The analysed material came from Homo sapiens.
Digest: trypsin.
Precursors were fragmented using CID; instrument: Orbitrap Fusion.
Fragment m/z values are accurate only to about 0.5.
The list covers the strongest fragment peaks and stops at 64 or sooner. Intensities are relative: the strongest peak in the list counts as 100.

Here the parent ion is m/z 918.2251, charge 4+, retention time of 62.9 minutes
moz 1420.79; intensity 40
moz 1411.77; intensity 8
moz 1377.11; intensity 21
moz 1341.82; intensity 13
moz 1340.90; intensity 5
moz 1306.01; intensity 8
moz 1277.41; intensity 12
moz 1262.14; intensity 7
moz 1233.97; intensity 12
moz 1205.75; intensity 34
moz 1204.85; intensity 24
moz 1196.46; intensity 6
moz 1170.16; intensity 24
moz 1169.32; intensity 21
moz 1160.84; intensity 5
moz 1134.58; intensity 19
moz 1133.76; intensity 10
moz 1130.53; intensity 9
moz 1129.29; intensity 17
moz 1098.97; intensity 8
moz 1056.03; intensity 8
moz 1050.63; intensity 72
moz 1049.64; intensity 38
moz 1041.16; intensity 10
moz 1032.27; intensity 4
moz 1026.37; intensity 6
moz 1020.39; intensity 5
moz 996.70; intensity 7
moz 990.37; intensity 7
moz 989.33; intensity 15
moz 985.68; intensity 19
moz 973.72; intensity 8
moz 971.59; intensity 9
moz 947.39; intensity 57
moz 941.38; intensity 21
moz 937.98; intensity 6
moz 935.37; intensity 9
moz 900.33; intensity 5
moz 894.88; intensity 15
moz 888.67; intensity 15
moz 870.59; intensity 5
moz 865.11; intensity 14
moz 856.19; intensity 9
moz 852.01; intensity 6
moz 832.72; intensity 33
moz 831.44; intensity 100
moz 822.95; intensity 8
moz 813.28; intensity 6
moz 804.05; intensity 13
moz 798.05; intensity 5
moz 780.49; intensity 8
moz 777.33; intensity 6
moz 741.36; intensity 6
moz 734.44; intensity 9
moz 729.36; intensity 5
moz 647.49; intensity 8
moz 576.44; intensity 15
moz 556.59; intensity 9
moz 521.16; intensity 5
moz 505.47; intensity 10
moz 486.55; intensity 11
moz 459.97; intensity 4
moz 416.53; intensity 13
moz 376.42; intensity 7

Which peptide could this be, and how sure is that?
[+229.1629]-EELQANGSAPAADK[+229.1629]EEPAAAGSGAASPSAAEK[+229.1629]
Match probability: 0.99

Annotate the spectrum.
y6 (831.44), b16++ (1049.64), y11 or b20++ (1204.85), b25++ (1377.11), b15++ (985.68), b18++ (1134.58), y8 (989.33), y3 (576.44), y6++ (416.53), b22++ (1277.41), b21++ (1233.97), b16-H2O++ (1041.16), y2 (505.47), y5 (734.44), b7 or y8-H2O (971.59), y4 (647.49), y1 (376.42), y8 13C (990.37), y23-H2O++ (1262.14), y16-H2O++ (777.33), b4 (729.36), y7++ (459.97)

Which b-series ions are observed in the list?
b4, b15, b16, b18, b21, b22 and b25.